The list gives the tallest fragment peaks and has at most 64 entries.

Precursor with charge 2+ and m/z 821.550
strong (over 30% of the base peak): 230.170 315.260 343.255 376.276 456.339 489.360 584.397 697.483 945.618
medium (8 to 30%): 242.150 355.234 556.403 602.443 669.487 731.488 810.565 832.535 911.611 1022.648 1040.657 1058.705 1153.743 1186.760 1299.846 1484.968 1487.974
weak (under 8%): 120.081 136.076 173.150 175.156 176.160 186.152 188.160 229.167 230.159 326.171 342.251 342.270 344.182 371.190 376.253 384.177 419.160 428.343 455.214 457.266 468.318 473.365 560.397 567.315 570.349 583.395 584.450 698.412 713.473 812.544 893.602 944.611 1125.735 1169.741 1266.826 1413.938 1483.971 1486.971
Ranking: {"[TMT6plex]-ILQIITELIK[TMT6plex]": "high"}
Molecular formula: C72[13C]8H142N14[15N]2O19
Theoretical neutral mass: 1641.0846 Da
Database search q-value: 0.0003
From protein: ATP-dependent RNA helicase DHX29 (DHX29, Q7Z478)
Observed mass: 1641.085 Da
Residues the ladder does not order: none
Labelled peaks: 230.170: tag ion, 242.150: internal LQ, 315.260: a1, 326.171: internal ITE-H2O, 343.255: b1, 344.182: internal ITE, 355.234: internal LQI, 376.276: y1, 428.343: a2, 456.339: b2, 457.266: internal IITE, 468.318: internal LQII, 489.360: y2, 556.403: a3, 584.397: b3, 602.443: y3, 669.487: a4, 697.483: b4, 713.473: y4-H2O, 731.488: y4, 810.565: b5, 812.544: precursor-H2O++, 832.535: y5, 893.602: b6-H2O, 911.611: b6, 945.618: y6, 1022.648: b7-H2O, 1040.657: b7, 1058.705: y7, 1153.743: b8, 1169.741: y8-NH3, 1186.760: y8, 1266.826: b9, 1299.846: y9

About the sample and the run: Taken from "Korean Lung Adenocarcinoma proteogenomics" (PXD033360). The sample was obtained from Homo sapiens. Sample conditions: material: lung tissue; clinical group: never-smoker lung adenocarcinoma without EGFR or ALK alteration; extract: tryptic peptides, high-pH reversed-phase fraction, global proteome; fraction: 15. The proteins underwent trypsin digestion. Fragmentation by HCD; spectra measured on Q Exactive.